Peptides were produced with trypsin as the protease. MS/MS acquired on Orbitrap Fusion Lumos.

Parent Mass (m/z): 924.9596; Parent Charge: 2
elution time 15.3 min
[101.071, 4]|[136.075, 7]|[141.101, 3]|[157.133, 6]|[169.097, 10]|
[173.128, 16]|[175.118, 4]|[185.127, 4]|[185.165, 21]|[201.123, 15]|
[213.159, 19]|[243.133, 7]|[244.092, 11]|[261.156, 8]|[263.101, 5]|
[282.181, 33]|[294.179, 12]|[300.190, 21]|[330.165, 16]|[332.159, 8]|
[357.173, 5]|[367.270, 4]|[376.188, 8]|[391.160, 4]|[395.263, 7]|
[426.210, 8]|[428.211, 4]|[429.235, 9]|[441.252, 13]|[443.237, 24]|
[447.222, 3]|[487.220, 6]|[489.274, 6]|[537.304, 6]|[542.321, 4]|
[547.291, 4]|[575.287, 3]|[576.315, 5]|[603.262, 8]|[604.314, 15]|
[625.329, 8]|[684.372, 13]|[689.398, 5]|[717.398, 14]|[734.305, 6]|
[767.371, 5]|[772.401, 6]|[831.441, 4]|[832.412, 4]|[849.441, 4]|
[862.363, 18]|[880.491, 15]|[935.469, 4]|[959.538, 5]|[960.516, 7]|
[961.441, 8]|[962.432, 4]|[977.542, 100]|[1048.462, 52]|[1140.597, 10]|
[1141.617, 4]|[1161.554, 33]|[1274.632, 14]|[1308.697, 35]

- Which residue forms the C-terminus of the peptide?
  Arginine, i.e. R.

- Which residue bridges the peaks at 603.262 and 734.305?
  They sit 131.043 apart, and that matches methionine (M) (residue mass 131.040).

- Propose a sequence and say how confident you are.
  ALQDFLLSVQMC[Carbamidomethyl]PGNR
Confidence: 99%

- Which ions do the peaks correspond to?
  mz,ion
101.071,imm. Q
157.133,a2
175.118,y1
185.127,b2
282.181,internal LSV-H2O
300.190,internal LSV
357.173,internal LQD
376.188,internal DFL
391.160,internal QDF
426.210,y4-NH3
428.211,b4
443.237,y4
575.287,b5
603.262,y5
734.305,y6
862.363,y7
961.441,y8
1048.462,y9
1161.554,y10
1274.632,y11